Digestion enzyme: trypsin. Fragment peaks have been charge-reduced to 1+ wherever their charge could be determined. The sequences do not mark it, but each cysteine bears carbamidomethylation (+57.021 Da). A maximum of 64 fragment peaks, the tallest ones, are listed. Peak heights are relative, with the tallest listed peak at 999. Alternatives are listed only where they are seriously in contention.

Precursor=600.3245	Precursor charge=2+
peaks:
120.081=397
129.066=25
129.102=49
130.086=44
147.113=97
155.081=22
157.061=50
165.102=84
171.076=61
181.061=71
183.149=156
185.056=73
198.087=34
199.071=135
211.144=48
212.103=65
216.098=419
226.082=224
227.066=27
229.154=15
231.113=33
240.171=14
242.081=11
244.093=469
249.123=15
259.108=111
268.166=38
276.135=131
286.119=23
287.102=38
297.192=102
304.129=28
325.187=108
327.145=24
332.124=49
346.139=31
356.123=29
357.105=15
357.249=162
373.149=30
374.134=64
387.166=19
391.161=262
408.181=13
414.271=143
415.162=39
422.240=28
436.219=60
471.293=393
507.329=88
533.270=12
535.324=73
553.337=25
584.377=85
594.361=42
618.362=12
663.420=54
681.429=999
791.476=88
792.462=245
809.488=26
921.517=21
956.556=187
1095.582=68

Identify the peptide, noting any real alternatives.
NEFQPIGGPIK
Assignment confidence: 99%

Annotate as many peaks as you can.
y1 147.11, y3 357.25, y4 414.27, y5 471.29, y6 584.38, y7 681.43, y8 809.49, y9 956.56, b2 244.09, b3 391.16, y1-18 129.10, y1-17 130.09, y8-17 792.46, b2-18 226.08, b2-17 227.07, b3-18 373.15, b3-17 374.13, a2 216.10, GP internal 155.08, PI-28 internal 183.15, PI internal 211.14, GGP internal 212.10, PIG internal 268.17, FQ internal 276.14, PIGG internal 325.19, PIGGP internal 422.24, PIGGPI internal 535.32, Imm-F 120.08

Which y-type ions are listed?
y1, y3, y4, y5, y6, y7, y8 and y9.

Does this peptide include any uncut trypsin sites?
None present.

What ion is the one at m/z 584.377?
The peak at m/z 584.377 is the ion y6, which here means the last 6 residues (IGGPIK), charge 1+.

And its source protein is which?
Actin-interacting protein 1 (LOC118277804, A0A9R0EYT5, Spodoptera frugiperda), residues 96 to 106 (other genes whose proteins hold it: 3).